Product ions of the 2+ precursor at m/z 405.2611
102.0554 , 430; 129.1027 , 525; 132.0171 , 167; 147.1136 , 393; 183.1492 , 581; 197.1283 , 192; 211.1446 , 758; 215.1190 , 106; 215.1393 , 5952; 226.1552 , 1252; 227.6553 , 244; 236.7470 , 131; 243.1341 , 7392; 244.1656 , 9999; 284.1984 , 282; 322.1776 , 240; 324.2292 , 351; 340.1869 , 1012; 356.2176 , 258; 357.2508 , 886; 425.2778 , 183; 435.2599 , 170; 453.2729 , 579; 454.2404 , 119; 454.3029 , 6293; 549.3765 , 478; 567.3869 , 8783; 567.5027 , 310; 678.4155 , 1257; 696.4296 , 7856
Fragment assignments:
m/z 147.11: y1
m/z 357.25: y3
m/z 454.30: y4
m/z 227.66: y4++
m/z 567.39: y5
m/z 284.20: y5++
m/z 696.43: y6
m/z 243.13: b2
m/z 356.22: b3
m/z 453.27: b4
m/z 129.10: y1-H2O
m/z 678.42: y6-H2O
m/z 435.26: b4-H2O
m/z 215.14: a2
m/z 425.28: a4
m/z 183.15: int(LP-CO)
m/z 211.14: int(LP)
m/z 322.18: int(ELP-H2O)
m/z 340.19: int(ELP)
m/z 102.06: imm. E
Top candidate: IELPPIK
Probability: 0.80
Close rivals: IELPIPK - 0.10
These differ by one swap of neighbours.

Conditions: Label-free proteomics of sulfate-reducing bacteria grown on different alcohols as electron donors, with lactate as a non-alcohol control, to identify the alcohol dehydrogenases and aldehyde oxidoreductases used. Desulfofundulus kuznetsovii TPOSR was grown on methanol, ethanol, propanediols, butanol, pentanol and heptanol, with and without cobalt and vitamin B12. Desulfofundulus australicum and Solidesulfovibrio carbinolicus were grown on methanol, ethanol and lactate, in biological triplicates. Experimental condition: organism: Desulfofundulus kuznetsovii; strain: TPOSR; material: cells; genotype: wild type; treatment: electron donor: lactate (control); dose: 20 mM; time: mid-exponential phase; setting: 55 °C. Proteins were cut into peptides with trypsin. Acquisition details: instrument Orbitrap Exploris 480, fragmentation HCD.